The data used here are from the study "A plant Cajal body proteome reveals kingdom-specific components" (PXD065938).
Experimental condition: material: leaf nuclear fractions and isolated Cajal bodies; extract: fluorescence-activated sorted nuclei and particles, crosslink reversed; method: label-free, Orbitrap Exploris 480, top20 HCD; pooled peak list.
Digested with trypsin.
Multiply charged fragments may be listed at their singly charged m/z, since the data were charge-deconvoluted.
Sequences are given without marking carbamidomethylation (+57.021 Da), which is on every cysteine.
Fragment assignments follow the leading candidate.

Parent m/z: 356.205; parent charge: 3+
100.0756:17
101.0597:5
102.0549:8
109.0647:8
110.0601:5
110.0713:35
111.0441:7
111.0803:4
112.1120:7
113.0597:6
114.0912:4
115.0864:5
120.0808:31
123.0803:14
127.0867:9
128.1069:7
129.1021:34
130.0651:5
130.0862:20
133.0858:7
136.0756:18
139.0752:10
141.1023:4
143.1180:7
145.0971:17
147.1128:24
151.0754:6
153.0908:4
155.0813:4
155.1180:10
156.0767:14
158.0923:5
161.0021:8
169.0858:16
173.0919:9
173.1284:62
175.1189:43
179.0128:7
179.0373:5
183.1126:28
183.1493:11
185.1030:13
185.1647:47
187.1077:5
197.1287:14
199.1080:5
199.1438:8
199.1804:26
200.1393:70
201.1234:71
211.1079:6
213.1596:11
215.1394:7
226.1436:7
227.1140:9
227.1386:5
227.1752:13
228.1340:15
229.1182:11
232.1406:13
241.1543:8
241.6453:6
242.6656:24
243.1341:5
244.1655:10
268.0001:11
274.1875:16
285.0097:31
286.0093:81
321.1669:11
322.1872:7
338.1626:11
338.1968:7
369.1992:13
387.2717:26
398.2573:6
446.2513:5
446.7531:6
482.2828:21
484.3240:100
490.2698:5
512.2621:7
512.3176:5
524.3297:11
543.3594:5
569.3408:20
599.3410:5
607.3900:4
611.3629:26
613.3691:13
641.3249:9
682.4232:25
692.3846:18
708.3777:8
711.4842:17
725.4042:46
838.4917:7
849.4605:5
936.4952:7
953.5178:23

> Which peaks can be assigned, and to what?
m/z 175.1189: y1
m/z 274.1875: y2
m/z 387.2717: y3
m/z 524.3297: y4
m/z 611.3629: y5
m/z 725.4042: y6
m/z 838.4917: y7
m/z 953.5178: y8
m/z 229.1182: b2
m/z 446.7531: b8^2+
m/z 158.0923: y1-NH3
m/z 708.3777: y6-NH3
m/z 936.4952: y8-NH3
m/z 211.1079: b2-H2O
m/z 201.1234: a2
m/z 110.0713: imm(H)

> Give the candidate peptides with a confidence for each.
IDLNSHIVR 0.99

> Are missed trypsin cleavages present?
None were missed.

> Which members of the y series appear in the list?
y1, y2, y3, y4, y5, y6, y7 and y8.